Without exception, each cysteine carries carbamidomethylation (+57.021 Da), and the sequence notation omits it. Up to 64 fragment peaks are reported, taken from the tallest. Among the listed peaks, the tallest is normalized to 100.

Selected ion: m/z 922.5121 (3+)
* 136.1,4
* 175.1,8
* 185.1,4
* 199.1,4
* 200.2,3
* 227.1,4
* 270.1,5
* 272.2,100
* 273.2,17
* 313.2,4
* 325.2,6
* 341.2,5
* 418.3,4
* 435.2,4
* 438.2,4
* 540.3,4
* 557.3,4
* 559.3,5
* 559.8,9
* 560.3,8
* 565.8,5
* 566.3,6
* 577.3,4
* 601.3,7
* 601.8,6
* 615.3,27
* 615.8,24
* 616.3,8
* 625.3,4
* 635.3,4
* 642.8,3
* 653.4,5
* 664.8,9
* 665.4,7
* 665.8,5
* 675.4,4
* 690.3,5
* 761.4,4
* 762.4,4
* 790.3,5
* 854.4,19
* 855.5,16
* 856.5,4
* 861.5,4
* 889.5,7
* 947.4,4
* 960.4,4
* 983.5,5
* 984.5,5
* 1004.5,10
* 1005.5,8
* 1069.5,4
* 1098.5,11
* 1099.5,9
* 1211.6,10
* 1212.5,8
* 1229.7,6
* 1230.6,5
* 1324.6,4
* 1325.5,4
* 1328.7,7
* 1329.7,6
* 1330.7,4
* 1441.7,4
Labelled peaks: 175.1 (y1 +R), 272.2 (y2 +P), 557.3 (y5 +GLD), 854.4 (y8 +PTV), 983.5 (y9 +E), 1098.5 (y10 +D), 1211.6 (y11 +L), 270.1 (b3 +VGI), 341.2 (b4 +A), 653.4 (b7 +QAL), 889.5 (b9 +VH), 1004.5 (b10 +D), 1229.7 (b12 +PQ), 615.3 (b12++), 1328.7 (b13 +V), 664.8 (b13++), 1441.7 (b14 +I), 635.3 (b7-H2O), 313.2 (a4), 861.5 (a9), 1099.5 (y10 13C), 1212.5 (y11 13C), 1230.6 (b12 13C), 1329.7 (b13 13C)
Candidate: VGIAQALVHDPQVIILDEPTVGLDPR, probability 0.99
Molecular formula: C124H205N33O38 | Theoretical neutral mass: 2764.5123 Da | Mass error: +0.8 ppm | Precursor neutral mass: 2764.514 Da | Residues whose order the peaks leave open: V1-I3, Q5-L7, V8-H9, P11-Q12, P19-V21, G22-D24

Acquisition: Sample species: Trichodesmium erythraeum IMS101. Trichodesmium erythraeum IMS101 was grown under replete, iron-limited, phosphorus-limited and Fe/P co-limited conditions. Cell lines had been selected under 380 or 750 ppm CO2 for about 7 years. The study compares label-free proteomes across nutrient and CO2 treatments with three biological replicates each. Sample conditions: strain: IMS101. The peptides come from proteins digested with trypsin. Mass spectrometer: Orbitrap Fusion. MS2 resolution: low (0.5 m/z tolerance).